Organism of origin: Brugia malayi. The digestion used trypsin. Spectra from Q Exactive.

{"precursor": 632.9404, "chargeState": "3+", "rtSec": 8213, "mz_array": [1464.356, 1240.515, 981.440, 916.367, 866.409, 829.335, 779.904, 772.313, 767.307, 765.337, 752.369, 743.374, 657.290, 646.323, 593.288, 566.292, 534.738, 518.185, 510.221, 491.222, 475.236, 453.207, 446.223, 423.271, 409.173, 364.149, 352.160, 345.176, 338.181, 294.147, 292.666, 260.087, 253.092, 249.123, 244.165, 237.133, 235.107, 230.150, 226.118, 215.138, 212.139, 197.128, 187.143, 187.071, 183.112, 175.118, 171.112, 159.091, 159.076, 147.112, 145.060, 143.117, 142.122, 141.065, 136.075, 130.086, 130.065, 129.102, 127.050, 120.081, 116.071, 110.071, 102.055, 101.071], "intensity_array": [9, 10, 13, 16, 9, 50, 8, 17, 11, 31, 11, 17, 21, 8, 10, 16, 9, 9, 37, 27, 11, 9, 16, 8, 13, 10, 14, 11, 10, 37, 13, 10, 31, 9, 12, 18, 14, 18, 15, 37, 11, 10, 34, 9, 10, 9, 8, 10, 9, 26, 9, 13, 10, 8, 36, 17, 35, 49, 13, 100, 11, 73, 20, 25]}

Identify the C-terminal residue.
K, that is, lysine.

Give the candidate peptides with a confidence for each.
LTVHDWNDSGDFTDM(+15.99)K, 99%

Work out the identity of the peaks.
110.071	H immonium
120.081	F immonium
127.050	SG-H2O internal
129.102	y1-H2O
130.086	y1-NH3
145.060	SG internal
147.112	y1
159.091	W immonium
187.143	a2
197.128	b2-H2O
215.138	b2
230.150	y2-CH4SO
237.133	VH internal
249.123	FT internal
253.092	HD internal
260.087	DSG internal
294.147	y2
338.181	TVH internal
345.176	y3-CH4SO
352.160	VHD internal
364.149	DFT internal
409.173	y3
446.223	y4-CH4SO
453.207	TVHD internal
491.222	b8++
510.221	y4
534.738	b9++
566.292	b5
593.288	y5-CH4SO
657.290	y5
752.369	b6
765.337	y7-CH4SO
772.313	y6
829.335	y7
866.409	b7
916.367	y8
981.440	b8
1240.515	b11

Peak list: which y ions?
y1, y2, y3, y4, y5, y6, y7 and y8.

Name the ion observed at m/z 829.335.
At m/z 829.335 the ion is y7, which denotes the last 7 residues (GDFTDMK), charge 1+.

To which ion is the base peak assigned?
m/z 120.081 corresponds to F immonium, i.e. the immonium ion of phenylalanine.

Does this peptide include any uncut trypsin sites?
There are none.